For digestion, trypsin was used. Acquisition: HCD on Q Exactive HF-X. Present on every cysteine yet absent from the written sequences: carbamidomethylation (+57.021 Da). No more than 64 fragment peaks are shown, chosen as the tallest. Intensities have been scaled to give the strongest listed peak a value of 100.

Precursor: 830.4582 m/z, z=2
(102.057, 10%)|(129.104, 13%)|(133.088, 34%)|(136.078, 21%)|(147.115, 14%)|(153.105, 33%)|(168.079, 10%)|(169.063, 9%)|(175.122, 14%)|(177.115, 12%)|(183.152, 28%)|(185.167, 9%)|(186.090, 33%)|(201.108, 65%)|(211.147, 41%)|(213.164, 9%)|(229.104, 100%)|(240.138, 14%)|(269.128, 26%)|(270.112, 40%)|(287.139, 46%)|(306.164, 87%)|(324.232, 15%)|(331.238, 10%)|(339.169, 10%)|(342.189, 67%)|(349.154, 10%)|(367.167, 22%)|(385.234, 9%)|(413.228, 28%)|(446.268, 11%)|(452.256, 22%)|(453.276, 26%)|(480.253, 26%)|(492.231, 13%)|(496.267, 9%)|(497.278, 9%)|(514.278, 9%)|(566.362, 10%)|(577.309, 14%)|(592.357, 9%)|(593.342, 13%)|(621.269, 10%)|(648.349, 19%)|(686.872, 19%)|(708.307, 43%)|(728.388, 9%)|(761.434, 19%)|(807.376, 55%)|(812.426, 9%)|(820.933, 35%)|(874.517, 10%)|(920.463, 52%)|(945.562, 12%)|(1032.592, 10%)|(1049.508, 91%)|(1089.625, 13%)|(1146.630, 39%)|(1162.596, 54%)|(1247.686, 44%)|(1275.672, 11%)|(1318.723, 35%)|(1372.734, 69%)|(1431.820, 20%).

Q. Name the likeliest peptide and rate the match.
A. PMLATGGSAILAMDALK (99%)

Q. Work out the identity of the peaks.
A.
147.12,y1
331.24,y3
446.27,y4
577.31,y5
648.35,y6
761.43,y7
874.52,y8
945.56,y9
1032.59,y10
1146.63,y12
1247.69,y13
1318.72,y14
1431.82,y15
229.10,b2
342.19,b3
413.23,b4
514.28,b5
129.10,y1-H2O
496.27,b5-H2O
201.11,a2
385.23,a4
287.14,internal ATGG

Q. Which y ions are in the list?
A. y1, y3, y4, y5, y6, y7, y8, y9, y10, y12, y13, y14 and y15.

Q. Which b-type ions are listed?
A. b2, b3, b4 and b5.